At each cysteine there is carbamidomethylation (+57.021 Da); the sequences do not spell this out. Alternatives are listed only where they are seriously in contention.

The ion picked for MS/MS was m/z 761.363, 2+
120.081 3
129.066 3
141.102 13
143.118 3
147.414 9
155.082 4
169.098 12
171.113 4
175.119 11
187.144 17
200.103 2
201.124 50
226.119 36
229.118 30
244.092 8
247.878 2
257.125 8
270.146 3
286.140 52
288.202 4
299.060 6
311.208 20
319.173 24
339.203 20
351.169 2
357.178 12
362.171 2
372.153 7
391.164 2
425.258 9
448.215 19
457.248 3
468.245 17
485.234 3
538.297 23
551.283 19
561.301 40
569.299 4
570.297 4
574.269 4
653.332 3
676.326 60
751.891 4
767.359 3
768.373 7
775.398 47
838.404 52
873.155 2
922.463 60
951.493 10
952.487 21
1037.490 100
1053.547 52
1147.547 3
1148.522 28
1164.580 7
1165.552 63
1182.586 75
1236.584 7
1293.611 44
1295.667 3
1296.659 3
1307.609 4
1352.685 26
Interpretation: DLGAQDFVDIEGSR, 0.99
PTMs: none; Share of listed intensity explained: 58%; Cleavages seen: 11 of 13; Protein match: Reticulon-4-interacting protein 1, mitochondrial-like (LOC113493747, A0A7E5VGV2); Position in protein: 323-336; Neutral mass: 1520.711 Da
Explained peaks:
175.119,y1
319.173,y3
448.215,y4
561.301,y5
676.326,y6
775.398,y7
922.463,y8
1037.490,y9
1165.552,y10
1236.584,y11
1293.611,y12
229.118,b2
286.140,b3
357.178,b4
485.234,b5
1147.547,y10-H2O
1148.522,y10-NH3
574.269,y10-H2O++
201.124,a2
129.066,internal GA
143.118,internal LG-CO
171.113,internal LG
200.103,internal AQ
244.092,internal QD
257.125,internal GAQ
362.171,internal DFV
372.153,internal GAQD
391.164,internal QDF
120.081,immonium F

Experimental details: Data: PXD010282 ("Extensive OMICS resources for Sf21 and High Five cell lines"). Organisms in this study: Spodoptera frugiperda and Trichoplusia ni. Conditions of this sample: strain: High Five; material: cells; extract: tryptic peptides, high pH reversed-phase prefractionated; method: MaxQuant Andromeda peak list, HCD FTMS. Digestion was done with trypsin. Charge deconvolution was applied to those fragments whose charge was readable.